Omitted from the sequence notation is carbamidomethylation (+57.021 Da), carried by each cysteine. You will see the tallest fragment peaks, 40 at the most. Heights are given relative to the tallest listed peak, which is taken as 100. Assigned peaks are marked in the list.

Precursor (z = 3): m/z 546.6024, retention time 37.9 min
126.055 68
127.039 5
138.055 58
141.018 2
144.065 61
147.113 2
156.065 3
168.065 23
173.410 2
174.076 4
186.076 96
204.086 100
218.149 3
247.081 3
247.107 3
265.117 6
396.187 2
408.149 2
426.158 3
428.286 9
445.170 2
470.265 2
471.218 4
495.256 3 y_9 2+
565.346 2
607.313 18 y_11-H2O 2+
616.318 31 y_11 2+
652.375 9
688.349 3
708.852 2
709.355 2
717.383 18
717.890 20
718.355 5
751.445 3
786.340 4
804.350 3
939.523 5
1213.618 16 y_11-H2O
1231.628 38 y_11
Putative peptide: YWGEIPISSSQTNR
Confidence in the match: 0.60

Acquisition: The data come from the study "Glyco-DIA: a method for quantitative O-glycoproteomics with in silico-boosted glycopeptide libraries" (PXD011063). The sample was obtained from Homo sapiens. Method development for quantitative O-glycoproteomics using data-independent acquisition with a spectral library of core1 O-glycopeptides built from cell lines and human serum. Serum digested with trypsin after RapiGest, reduction and alkylation; C18 cleanup; neuraminidase desialylation; Jacalin lectin weak affinity chromatography for T/Tn glycopeptides; high-pH fractionation; Orbitrap Fusion HCD DDA. Sample details: material: cells; extract: tryptic digest, VVA lectin enrichment (Tn glycopeptides). Proteolytic enzyme: trypsin. Instrument: Orbitrap Fusion (fragmentation by HCD).